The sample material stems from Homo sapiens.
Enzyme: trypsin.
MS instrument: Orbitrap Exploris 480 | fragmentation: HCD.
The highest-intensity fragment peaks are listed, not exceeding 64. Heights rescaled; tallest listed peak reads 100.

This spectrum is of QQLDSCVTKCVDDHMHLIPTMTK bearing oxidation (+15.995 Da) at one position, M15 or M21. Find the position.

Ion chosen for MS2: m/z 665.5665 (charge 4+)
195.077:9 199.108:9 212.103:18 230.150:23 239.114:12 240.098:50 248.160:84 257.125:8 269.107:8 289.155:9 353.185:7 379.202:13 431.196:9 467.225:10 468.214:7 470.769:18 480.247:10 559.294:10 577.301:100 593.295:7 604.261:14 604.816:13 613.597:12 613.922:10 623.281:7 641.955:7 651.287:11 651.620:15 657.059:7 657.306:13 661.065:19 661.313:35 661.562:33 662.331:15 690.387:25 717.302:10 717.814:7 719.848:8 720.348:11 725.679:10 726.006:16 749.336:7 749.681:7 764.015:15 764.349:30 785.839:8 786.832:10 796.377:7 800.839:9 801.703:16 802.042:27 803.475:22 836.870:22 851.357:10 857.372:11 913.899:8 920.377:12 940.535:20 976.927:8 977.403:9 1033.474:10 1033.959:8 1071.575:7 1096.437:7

The residue carrying it is M15: QQLDSCVTKCVDDHM(ox)HLIPTMTK. It is M15, and not M21, that fits y5 at 577.301, y6 at 690.387 and y7 at 803.475.

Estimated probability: 95%
Ion assignments: y2 = 248.160, y3 = 379.202, y4 = 480.247, y5 = 577.301, y5^2 = 289.155, y6 = 690.387, y7 = 803.475, y8 = 940.535, y8^2 = 470.769, y17^3 = 662.331, y19^3 = 725.679, y20^3 = 764.015, y21^3 = 801.703, b2 = 257.125, b14^2 = 786.832, y2-H2O = 230.150, y5-H2O = 559.294, b2-H2O = 239.114, b2-NH3 = 240.098, b3-NH3 = 353.185, b4-H2O = 467.225, b4-NH3 = 468.214, b8-H2O = 857.372, b15-H2O^2 = 851.357, b16-NH3^2 = 920.377, b17-NH3^2 = 976.927, b18-NH3^2 = 1033.474, parent-H2O^4 = 661.065, parent-NH3^4 = 661.313, internal-PT = 199.108, internal-PTMT = 431.196, parent-NH3^4 isotope = 661.562, y20^3 isotope = 764.349, y21^3 isotope = 802.042